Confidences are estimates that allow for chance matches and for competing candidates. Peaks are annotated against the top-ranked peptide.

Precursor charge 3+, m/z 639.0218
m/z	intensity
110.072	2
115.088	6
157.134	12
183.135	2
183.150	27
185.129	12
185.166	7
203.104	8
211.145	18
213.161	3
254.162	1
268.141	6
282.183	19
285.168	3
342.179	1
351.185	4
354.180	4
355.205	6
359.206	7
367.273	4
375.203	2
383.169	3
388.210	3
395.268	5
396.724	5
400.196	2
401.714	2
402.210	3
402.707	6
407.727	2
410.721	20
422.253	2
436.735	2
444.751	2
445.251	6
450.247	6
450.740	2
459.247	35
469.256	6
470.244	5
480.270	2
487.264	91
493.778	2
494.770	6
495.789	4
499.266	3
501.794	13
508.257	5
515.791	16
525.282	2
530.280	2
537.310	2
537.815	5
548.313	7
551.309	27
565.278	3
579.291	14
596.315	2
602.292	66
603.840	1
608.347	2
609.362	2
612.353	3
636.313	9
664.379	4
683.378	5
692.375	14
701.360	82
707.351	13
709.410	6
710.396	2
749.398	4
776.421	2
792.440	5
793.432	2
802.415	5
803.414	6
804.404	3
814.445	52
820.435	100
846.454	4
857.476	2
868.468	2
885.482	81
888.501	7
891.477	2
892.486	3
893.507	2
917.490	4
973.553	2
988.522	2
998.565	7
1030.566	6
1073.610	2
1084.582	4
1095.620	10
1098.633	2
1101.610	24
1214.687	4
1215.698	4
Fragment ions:
- 203.104: y2+
- 359.206: y3+
- 487.264: y4+
- 602.292: y5+
- 701.360: y6+
- 351.185: y6++
- 814.445: y7+
- 407.727: y7++
- 885.482: y8+
- 998.565: y9+
- 1095.620: y10+
- 548.313: y10++
- 185.129: b2+
- 450.247: b5+
- 579.291: b6+
- 692.375: b7+
- 820.435: b8+
- 410.721: b8++
- 917.490: b9+
- 459.247: b9++
- 1030.566: b10+
- 515.791: b10++
- 1101.610: b11+
- 551.309: b11++
- 1214.687: b12+
- 342.179: y3-NH3+
- 469.256: y4-H2O+
- 892.486: y17-H2O++
- 803.414: b8-NH3+
- 401.714: b8-H2O++
- 402.210: b8-NH3++
- 1084.582: b11-NH3+
- 157.134: a2+
- 422.253: a5+
- 664.379: a7+
- 792.440: a8+
- 1073.610: a11+
- 183.150: PL-CO internal
- 185.166: IV-CO internal
- 211.145: PL internal
- 213.161: IV internal
- 254.162: RP internal
- 282.183: PLA internal
- 285.168: QR internal
- 395.268: PLAI internal
- 400.196: DQR internal
- 499.266: VDQR internal
- 508.257: HELQ internal
- 609.362: PLAIVD internal
- 110.072: H immonium
- 1215.698: b12+ iso1
Shortlist:
1. LAAGHELQPLAIVDQRPS 99%
Modifications: none; Molecular formula: C84H139N25O26; Calculated mass: 1914.0323 Da; Species: Homo sapiens; Residues the ladder does not order: L1-A2, A3-H5, P17-S18

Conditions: The sample was sourced from Homo sapiens. Fragmentation type: HCD.